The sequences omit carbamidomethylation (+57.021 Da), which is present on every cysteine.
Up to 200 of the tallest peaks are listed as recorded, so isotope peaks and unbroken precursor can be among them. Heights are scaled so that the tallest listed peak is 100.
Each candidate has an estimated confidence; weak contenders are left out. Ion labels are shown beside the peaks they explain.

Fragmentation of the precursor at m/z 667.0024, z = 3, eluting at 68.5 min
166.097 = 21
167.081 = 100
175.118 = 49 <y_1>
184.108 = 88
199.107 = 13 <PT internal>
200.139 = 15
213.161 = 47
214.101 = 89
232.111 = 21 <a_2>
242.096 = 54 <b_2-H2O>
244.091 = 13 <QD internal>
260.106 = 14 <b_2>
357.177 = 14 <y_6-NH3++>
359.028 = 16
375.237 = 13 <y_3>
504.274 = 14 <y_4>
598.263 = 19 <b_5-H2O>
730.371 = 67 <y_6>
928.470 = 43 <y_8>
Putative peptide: QMLQDLGREPTPEELSR (90%)
Modified residues: none | Molecular formula: C83H139N25O30S | Calculated mass: 1997.9840 Da | Precursor error: +0.7 ppm | Bond coverage: 6 of 16 | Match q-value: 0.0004 | Observed mass: 1997.985 Da | Order not shown by the fragments: Q1-M2, L3-E9, P10-T11, P12-E13, L15-S16

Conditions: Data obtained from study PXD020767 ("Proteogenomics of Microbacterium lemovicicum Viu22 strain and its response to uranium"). This sample is of Microbacterium sp. LEw-1055 origin. Recorded for this sample: strain: Viu22. The protease used was trypsin. Acquisition instrument: Q Exactive HF.